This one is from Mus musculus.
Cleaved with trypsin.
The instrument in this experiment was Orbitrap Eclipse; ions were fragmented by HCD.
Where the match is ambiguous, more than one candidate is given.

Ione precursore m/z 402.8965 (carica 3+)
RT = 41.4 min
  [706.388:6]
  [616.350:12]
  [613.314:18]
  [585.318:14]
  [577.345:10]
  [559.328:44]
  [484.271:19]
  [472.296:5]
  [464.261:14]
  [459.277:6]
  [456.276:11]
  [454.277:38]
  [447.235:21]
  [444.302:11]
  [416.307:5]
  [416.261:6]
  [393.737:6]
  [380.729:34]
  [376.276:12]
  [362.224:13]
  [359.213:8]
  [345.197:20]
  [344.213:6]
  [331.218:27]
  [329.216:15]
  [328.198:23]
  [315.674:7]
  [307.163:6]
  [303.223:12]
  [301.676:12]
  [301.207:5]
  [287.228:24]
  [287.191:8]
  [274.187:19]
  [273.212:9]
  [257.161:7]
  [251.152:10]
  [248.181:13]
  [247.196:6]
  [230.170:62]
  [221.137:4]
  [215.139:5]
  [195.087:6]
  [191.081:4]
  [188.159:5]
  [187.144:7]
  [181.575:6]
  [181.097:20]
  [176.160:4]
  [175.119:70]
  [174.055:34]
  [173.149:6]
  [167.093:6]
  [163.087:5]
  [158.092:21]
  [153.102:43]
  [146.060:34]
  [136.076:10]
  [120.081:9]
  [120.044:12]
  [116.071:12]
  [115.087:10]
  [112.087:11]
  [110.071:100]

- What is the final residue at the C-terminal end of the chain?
  That is arginine (R).

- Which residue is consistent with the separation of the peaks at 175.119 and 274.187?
  For a gap of 99.068, the match is valine (V), with residue mass 99.068.

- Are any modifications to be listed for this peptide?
  Yes. Reportable: a TMT 6/10/11-plex tag on the N-terminus and oxidation to kynurenine on W5.

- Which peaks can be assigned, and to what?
  175.119 -> y1 +R; 274.187 -> y2 +V; 464.261 -> y3 +W(kyn); 577.345 -> y4 +L; 706.388 -> y5 +E; 345.197 -> b1 +(tmt)-D; 251.152 -> b2++ +R; 315.674 -> b3++ +E; 158.092 -> y1-NH3; 257.161 -> y2-NH3; 447.235 -> y3-NH3; 484.271 -> b2-NH3; 613.314 -> b3-NH3; 307.163 -> b3-NH3++; 112.087 -> immonium R-NH3; 230.170 -> tag ion

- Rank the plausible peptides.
  - (tmt)-DRELW(kyn)VR (90%)

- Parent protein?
  Growth arrest-specific protein 7 (Gas7, Q60780), residues 401 to 407.

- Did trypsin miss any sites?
  The missed-cleavage count is 1, with no cut after R2.